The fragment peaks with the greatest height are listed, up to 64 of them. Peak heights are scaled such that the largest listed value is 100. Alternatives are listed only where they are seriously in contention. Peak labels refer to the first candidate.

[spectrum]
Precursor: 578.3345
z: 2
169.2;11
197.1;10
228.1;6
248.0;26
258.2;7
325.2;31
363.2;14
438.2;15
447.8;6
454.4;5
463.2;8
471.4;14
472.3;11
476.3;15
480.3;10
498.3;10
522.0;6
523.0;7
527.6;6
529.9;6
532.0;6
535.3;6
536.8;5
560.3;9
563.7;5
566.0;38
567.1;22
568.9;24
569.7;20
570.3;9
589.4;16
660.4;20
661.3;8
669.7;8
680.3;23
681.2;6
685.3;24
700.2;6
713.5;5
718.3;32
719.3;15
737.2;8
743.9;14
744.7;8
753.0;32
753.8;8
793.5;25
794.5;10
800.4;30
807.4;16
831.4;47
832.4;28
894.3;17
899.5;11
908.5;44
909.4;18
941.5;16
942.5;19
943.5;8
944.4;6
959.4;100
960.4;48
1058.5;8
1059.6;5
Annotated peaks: 248.0 y(2) +TK; 363.2 y(3) +D; 476.3 y(4) +I; 589.4 y(5) +L; 718.3 y(6) +E; 831.4 y(7) +I; 959.4 y(8) +Q; 480.3 y(8)^2+; 1058.5 y(9) +V; 529.9 y(9)^2+; 197.1 b(2) +PV; 325.2 b(3) +Q; 438.2 b(4) +I; 680.3 b(6) +EL; 793.5 b(7) +I; 908.5 b(8) +D; 700.2 y(6)-H2O; 941.5 y(8)-H2O; 942.5 y(8)-NH3; 471.4 y(8)-H2O^2+; 169.2 a(2); 681.2 b(6) isotope; 719.3 y(6) isotope; 794.5 b(7) isotope; 832.4 y(7) isotope; 909.4 b(8) isotope; 943.5 y(8)-NH3 isotope; 960.4 y(8) isotope; 1059.6 y(9) isotope
Best match: PVQIELIDTK, secure, 99%
Chemical formula: C52H90N12O17
Theoretical neutral mass: 1154.6547 Da
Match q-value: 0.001
Protein: FAD/NAD(P)-binding domain-containing protein (KP509_32G036500, A0A8T2QT29)
Location: 330-339
Organism: Ceratopteris richardii
Measured neutral mass: 1154.654 Da
Order taken from the database: T9-K10

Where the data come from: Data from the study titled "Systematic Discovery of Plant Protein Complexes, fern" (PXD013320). The sample material stems from Ceratopteris richardii. Experimental condition: run type: fraction series; material: frond extract; extract: native extract, size exclusion chromatography. Proteins were proteolysed with trypsin. The data come from Orbitrap Fusion. MS2 resolution: low (0.5 m/z tolerance).